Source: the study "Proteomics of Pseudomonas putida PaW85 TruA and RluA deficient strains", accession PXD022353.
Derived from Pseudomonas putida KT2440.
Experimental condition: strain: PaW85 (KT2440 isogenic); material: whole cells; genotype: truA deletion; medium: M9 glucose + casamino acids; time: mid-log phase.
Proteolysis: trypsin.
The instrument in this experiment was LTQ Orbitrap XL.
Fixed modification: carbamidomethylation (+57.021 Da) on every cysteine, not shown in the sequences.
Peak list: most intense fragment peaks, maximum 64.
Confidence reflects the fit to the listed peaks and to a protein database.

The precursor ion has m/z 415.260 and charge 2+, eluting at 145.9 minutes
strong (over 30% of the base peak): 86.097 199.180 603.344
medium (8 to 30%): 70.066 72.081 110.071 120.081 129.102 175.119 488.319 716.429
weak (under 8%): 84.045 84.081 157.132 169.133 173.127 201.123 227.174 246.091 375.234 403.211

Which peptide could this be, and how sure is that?
LLDLSLR
Certainty: confident
Other possibilities: none

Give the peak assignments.
Imm-L/I	86.097
int LS-CO	173.127
y(1)	175.119
a(2)	199.180
int LS	201.123
b(2)	227.174
y(3)	375.234
y(4)	488.319
y(5)	603.344
y(6)	716.429

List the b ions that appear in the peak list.
b2.